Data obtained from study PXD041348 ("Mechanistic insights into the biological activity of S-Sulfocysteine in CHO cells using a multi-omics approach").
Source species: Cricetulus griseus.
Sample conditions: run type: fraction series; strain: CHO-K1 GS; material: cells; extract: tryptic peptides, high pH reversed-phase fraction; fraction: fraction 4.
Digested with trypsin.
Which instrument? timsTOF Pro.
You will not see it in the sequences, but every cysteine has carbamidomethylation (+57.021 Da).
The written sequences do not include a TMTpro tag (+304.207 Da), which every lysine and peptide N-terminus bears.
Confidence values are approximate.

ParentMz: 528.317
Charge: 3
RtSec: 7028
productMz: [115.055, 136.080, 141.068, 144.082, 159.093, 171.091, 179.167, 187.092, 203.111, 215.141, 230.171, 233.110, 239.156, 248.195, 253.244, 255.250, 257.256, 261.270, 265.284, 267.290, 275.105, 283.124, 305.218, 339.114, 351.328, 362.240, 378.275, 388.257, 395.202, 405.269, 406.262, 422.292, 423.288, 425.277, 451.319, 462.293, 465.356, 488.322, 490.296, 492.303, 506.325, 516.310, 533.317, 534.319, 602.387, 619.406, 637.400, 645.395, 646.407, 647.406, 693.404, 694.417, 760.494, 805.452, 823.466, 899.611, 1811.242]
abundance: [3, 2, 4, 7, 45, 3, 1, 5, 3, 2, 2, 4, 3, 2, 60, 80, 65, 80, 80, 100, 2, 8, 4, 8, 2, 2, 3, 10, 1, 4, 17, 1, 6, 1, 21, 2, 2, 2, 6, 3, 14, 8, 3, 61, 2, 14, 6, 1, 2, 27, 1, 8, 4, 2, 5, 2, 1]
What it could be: {"TQILEGWK": "99%"}
Calculated mass: 1581.9376 Da
Matched intensity: 28%
Order not shown by the fragments: none
Peak identities:
m/z 159.09: W immonium
m/z 406.26: b1
m/z 451.32: y1
m/z 506.33: a2
m/z 516.31: b2-H2O
m/z 534.32: b2
m/z 619.41: a3
m/z 637.40: y2
m/z 647.41: b3
m/z 694.42: y3
m/z 760.49: b4
m/z 805.45: y4-H2O
m/z 823.47: y4